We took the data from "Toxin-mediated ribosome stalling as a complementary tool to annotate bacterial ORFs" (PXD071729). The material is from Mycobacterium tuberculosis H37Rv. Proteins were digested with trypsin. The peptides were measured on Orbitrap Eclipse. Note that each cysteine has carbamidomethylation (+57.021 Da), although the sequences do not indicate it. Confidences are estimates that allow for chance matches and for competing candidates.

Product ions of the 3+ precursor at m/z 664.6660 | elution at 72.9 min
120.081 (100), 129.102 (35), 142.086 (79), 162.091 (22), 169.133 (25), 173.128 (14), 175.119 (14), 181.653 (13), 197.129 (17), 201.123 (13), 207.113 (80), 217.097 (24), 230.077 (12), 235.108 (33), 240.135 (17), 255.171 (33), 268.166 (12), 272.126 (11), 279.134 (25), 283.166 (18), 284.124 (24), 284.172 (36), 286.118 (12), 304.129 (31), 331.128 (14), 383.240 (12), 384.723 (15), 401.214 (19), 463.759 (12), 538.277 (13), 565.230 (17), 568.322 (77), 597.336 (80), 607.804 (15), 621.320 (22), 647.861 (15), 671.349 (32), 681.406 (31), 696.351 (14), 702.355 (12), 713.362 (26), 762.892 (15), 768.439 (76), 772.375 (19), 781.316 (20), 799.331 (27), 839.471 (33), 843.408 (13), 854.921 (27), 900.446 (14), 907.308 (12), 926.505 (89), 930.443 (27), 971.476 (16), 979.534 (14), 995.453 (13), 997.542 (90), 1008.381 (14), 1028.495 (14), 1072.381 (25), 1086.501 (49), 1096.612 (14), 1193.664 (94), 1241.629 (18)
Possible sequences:
1) FSSFNDTPVASASIGQVHK - 0.99
Error: +0.7 ppm
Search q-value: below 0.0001
Precursor neutral mass: 1990.976 Da
Interpreted peaks: 120.081 [immonium F], 129.102 [y1-H2O+], 169.133 [internal PV-CO], 173.128 [internal SI-CO], 197.129 [internal PV], 201.123 [internal SI], 207.113 [a2+], 217.097 [b2-H2O+], 230.077 [internal ND], 235.108 [b2+], 268.166 [internal PVA], 284.172 [y2+], 304.129 [b3-H2O+], 331.128 [internal NDT], 383.240 [y3+], 384.723 [y7++], 463.759 [y9++], 568.322 [y5+], 597.336 [y12++], 647.861 [y13++], 681.406 [y6+], 768.439 [y7+], 781.316 [b7-H2O+], 799.331 [b7+], 839.471 [y8+], 926.505 [y9+], 979.534 [y10-H2O+], 995.453 [b9+], 997.542 [y10+], 1096.612 [y11+], 1193.664 [y12+]